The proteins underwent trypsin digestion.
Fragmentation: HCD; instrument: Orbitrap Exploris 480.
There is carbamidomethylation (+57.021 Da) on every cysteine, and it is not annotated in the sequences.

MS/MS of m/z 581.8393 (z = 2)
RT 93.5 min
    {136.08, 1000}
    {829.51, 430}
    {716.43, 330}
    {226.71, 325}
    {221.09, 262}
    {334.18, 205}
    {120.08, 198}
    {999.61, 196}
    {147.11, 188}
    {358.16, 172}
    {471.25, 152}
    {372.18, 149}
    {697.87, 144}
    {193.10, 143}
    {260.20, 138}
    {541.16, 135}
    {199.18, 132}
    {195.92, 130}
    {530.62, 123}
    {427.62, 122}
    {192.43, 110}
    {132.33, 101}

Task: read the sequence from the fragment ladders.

Taking the precursor at m/z 581.8393 with its charge of 2+, we get a neutral mass of 1161.664 Da.

Series: y; read from: C-terminus; start: water plus a proton (19.018):
y1 147.11: +128.09 = K
y2 260.20: +113.09 = L/I
y ion 716.43: +456.23 = a stretch of undetermined residues
y ion 829.51: +113.08 = L/I
y ion 999.61: +170.10 = perhaps A + V, or G + L/I (order unknown)
Gap from the last y ion to MH+: 163.06 = Y

b-ion series, N-terminus onward, starting at 1.007 (a proton):
b2 221.09: +220.08 = perhaps G + Y (order unknown)
b3 334.18: +113.09 = L/I

Given the precursor mass, the b ion at 221.09 and the y ion at 999.61 break bonds that are 57.02 apart: G

Putting the steps together: YGLL<gap 456.23>LK. This is not a full sequence. I and L are not distinguished.

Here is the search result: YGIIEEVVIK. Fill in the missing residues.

456.23: EEVV, 456.222 by calculation
Total: 1161.665 Da calculated, 1161.664 Da from the precursor.

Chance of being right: 0.99
What each peak is: y1+ = 147.11 | y2+ = 260.20 | y6+ = 716.43 | y7+ = 829.51 | y9+ = 999.61 | b2+ = 221.09 | b3+ = 334.18 | a2+ = 193.10 | int(EEV) = 358.16 | int(IEEV) = 471.25 | imm. Y = 136.08